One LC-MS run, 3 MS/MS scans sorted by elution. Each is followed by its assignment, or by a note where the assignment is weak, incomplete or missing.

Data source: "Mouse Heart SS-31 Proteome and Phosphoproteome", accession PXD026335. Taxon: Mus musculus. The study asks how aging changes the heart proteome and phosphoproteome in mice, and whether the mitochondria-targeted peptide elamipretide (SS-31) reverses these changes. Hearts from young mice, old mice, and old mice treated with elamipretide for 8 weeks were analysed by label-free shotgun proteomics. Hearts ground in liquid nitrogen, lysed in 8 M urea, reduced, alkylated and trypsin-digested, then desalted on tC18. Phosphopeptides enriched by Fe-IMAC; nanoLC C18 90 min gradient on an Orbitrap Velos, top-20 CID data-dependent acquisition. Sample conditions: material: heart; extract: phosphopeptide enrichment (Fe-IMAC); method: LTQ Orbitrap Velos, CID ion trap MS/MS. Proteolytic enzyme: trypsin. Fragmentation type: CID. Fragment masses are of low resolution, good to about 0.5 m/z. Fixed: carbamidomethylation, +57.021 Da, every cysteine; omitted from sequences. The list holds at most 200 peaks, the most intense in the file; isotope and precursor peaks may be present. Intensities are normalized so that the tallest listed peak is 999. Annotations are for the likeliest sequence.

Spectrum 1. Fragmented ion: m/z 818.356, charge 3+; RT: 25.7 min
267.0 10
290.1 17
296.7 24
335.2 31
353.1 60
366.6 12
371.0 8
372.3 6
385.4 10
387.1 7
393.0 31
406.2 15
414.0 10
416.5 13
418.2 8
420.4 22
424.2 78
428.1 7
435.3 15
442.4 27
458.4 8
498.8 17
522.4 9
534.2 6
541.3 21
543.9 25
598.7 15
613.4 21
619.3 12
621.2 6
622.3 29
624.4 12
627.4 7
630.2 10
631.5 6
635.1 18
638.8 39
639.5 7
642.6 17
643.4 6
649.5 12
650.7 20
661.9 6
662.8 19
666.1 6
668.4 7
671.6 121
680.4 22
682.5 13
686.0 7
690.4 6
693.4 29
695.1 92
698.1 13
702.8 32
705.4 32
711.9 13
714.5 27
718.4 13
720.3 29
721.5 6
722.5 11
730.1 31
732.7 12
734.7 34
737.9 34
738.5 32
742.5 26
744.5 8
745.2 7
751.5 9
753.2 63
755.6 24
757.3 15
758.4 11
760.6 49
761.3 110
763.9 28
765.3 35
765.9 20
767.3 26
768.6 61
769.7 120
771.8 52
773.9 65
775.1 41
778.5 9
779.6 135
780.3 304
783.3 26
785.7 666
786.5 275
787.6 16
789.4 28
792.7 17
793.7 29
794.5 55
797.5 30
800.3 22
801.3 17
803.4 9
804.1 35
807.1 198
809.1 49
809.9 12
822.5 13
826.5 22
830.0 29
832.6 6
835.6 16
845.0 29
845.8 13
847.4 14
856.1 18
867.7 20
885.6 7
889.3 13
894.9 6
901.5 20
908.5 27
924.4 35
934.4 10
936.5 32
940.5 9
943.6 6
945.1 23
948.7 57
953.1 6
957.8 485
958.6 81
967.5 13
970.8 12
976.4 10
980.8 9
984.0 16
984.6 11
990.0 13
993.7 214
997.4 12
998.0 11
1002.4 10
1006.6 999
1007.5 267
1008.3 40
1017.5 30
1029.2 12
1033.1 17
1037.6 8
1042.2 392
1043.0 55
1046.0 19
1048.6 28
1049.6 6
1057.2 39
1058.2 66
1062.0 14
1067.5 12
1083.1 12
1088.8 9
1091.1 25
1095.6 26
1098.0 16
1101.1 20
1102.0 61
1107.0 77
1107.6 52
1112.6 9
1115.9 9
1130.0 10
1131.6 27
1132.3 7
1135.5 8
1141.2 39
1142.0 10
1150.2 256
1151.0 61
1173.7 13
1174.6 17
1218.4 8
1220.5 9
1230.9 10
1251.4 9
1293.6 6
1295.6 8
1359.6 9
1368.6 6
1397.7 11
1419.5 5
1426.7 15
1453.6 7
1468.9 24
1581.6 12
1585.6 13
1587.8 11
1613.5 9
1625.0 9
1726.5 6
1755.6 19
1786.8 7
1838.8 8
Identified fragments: 957.8 y17++ | 1006.6 y18++ | 671.6 y18+++ | 1042.2 y19++ | 695.1 y19+++ | 1150.2 y21++ | 714.5 y6-H2O+ | 680.4 y13-H3PO4++ | 780.3 y15-H3PO4++ | 845.0 y16-H3PO4++ | 1101.1 y21-H3PO4++ | 761.3 y21-H2O+++ | 353.1 b4-H2O+ | 424.2 b5-H2O+ | 1091.1 b22-H3PO4++ | 785.7 precursor-H3PO4+++
Best match: GPSEAPQEAEAEEGATS(ph)DGEKKR [0.75]; GPSEAPQEAEAEEGAT(ph)SDGEKKR [0.25]
The peaks do not settle the modification site.

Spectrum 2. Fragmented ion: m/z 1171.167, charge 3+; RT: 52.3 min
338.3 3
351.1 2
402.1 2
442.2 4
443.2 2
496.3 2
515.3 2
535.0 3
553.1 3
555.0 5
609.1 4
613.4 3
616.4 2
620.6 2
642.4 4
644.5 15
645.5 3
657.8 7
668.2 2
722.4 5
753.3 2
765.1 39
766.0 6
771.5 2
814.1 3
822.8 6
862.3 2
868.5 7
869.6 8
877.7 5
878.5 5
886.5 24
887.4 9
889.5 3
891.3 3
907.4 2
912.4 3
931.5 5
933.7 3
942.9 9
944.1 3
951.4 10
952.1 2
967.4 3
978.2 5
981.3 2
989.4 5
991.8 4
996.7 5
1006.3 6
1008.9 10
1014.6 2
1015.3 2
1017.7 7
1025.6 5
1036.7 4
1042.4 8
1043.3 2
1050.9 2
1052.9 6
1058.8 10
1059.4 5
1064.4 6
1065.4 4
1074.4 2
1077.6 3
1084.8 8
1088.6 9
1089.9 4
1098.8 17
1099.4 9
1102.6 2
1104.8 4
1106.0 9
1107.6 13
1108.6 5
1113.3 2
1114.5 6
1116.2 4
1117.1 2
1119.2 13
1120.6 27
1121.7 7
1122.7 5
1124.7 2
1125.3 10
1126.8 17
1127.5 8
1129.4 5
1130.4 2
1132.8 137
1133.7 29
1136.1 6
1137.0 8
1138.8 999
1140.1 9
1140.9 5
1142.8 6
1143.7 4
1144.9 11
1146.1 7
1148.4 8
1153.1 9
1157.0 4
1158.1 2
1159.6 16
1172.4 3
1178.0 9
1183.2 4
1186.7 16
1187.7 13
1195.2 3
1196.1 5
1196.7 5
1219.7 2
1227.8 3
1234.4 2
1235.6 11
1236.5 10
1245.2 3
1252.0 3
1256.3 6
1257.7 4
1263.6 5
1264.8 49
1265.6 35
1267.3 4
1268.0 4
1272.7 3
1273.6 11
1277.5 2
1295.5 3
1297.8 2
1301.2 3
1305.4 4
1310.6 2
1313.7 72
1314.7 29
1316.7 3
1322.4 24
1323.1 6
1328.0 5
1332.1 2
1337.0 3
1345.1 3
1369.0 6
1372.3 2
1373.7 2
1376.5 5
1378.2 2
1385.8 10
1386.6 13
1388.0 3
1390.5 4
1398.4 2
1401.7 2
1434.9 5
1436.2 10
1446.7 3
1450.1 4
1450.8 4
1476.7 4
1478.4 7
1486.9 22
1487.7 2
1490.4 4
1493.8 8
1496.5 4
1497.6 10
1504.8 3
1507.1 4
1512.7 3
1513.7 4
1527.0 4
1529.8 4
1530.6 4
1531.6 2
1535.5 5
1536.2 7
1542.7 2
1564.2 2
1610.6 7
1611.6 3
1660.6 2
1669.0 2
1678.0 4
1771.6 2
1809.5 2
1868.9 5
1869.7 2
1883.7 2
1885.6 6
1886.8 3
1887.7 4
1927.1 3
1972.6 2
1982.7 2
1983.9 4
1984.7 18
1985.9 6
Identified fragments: 765.1 y13++ | 886.5 b8+ | 1264.8 y23-H3PO4++ | 1322.4 y24-H3PO4++ | 1486.9 y27-H3PO4++ | 1138.8 precursor-H3PO4+++ | 887.4 b8+ 13C
Best match: (pyro)-QKSDAEEDGVTGS(ph)QDEEDSKPKAEEDEILNR [0.55]; (pyro)-QKSDAEEDGVT(ph)GSQDEEDSKPKAEEDEILNR [0.30]; (pyro)-QKSDAEEDGVTGSQDEEDS(ph)KPKAEEDEILNR [0.05]
The peaks do not settle the modification site.

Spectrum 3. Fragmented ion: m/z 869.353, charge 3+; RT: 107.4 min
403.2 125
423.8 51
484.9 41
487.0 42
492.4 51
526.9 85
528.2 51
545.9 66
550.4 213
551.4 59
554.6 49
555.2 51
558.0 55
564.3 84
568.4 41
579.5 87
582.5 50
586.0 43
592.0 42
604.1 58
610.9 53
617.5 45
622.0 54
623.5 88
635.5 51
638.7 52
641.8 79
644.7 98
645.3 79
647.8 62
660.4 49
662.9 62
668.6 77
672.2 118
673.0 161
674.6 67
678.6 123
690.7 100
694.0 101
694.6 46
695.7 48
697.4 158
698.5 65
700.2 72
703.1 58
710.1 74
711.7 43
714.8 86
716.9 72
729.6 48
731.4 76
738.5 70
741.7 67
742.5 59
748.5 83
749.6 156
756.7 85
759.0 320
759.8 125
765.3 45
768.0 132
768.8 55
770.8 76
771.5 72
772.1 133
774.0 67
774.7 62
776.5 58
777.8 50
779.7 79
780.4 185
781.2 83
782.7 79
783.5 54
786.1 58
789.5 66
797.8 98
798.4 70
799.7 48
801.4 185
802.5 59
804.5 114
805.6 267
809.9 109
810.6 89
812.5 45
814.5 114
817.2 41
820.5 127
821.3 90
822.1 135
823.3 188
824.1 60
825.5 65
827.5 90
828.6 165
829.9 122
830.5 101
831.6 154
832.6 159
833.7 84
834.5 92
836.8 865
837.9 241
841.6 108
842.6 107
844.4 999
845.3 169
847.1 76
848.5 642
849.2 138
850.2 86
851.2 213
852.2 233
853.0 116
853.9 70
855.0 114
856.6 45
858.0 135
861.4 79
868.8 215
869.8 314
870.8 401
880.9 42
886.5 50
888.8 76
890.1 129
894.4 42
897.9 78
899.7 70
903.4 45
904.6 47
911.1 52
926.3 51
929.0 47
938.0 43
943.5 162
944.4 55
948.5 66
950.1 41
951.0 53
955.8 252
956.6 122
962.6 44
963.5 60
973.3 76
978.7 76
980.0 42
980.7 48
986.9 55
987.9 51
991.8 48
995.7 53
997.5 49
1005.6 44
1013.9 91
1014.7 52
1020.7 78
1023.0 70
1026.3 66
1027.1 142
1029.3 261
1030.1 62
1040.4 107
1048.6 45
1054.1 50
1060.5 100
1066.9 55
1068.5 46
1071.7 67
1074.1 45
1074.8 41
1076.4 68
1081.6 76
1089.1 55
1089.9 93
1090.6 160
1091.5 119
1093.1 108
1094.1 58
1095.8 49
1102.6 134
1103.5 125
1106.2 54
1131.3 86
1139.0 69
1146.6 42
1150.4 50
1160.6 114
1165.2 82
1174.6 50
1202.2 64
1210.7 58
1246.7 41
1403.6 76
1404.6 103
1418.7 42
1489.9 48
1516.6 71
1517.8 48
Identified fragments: 403.2 y5+ | 550.4 y6+ | 697.4 y7+ | 943.5 y9+ | 1090.6 y10+ | 555.2 b6+ | 973.3 b10+ | 1060.5 b11+ | 579.5 b12++ | 644.7 b13++ | 1403.6 b14+ | 1516.6 b15+ | 759.0 b15++ | 832.6 b16++ | 890.1 b17++ | 1102.6 b20++ | 1131.3 b21++ | 1418.7 b15-H3PO4+ | 836.8 precursor-H3PO4+++ | 551.4 y6+ 13C | 698.5 y7+ 13C | 944.4 y9+ 13C | 1091.5 y10+ 13C | 1517.8 b15+ 13C
Best match: EGGSGS(ph)PSFSSPMDIFDMFFGGGGR [0.60]; EGGSGSPS(ph)FSSPMDIFDMFFGGGGR [0.10]; EGGS(ph)GSPSFSSPMDIFDMFFGGGGR [0.10]; something unlisted [0.20]
The peaks do not settle the modification site.